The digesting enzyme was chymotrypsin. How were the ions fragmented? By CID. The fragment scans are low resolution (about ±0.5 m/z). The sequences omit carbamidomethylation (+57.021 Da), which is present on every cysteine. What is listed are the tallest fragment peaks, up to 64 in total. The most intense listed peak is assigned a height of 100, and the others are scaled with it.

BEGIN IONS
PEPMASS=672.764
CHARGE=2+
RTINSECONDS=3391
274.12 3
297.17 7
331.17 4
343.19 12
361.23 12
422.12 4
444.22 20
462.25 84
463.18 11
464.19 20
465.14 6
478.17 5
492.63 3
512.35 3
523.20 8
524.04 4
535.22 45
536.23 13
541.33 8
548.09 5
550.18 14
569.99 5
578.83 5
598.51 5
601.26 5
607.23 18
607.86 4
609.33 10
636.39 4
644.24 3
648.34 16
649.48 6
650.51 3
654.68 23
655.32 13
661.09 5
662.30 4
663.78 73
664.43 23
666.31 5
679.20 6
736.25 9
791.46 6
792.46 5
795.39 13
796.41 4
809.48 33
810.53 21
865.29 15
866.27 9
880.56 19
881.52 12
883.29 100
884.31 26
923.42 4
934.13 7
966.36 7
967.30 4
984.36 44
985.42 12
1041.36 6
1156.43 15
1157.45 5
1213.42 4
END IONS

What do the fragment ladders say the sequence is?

The neutral mass is 1343.513 Da for the 2+ precursor at m/z 672.764.

y-ion series, C-terminus onward, starting at 19.018 (water plus a proton):
y? 361.23: +342.21 = tentatively R + W, order unknown
y? 462.25: +101.02 = T
y? 609.33: +147.08 = F
y? 666.31: +56.98 = G
y? 795.39: +129.08 = E
y? 923.42: +128.03 = K/Q
Remaining mass between the last y ion and MH+: 421.10 = residues left unassigned

b series, read from the N-terminus, beginning at a proton (1.007):
b? 422.12: +421.11 = residues left unassigned
b? 550.18: +128.06 = K/Q
b? 679.20: +129.02 = E
b? 736.25: +57.05 = G
b? 883.29: +147.04 = F
b? 984.36: +101.07 = T
b? 1041.36: +57.00 = G
b? 1156.43: +115.07 = D
b? 1213.42: +56.99 = G
End of the b ladder to MH+ - H2O: 113.09 = L/I

What the steps support is [421.11 Da](K/Q)EGFTGDGL; they leave the rest open. L is written for L/I.

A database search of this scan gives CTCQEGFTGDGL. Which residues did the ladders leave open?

C[Carbamidomethyl]TC[Carbamidomethyl] weighs 421.109, for the gap of 421.11.
Its calculated mass is 1343.512 Da, and the precursor gives 1343.513.

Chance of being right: 0.99
Labelled peaks: 343.19: y4-H2O+; 361.23: y4+; 422.12: b3+; 444.22: y5-H2O+; 462.25: y5+; 463.18: y5+ isotope; 550.18: b4+; 609.33: y6+; 648.34: y7-H2O+; 649.48: y7-H2O+ isotope; 663.78: p-H2O++; 666.31: y7+; 679.20: b5+; 736.25: b6+; 795.39: y8+; 796.41: y8+ isotope; 865.29: b7-H2O+; 883.29: b7+; 884.31: b7+ isotope; 923.42: y9+; 966.36: b8-H2O+; 984.36: b8+; 985.42: b8+ isotope; 1041.36: b9+; 1156.43: b10+; 1157.45: b10+ isotope; 1213.42: b11+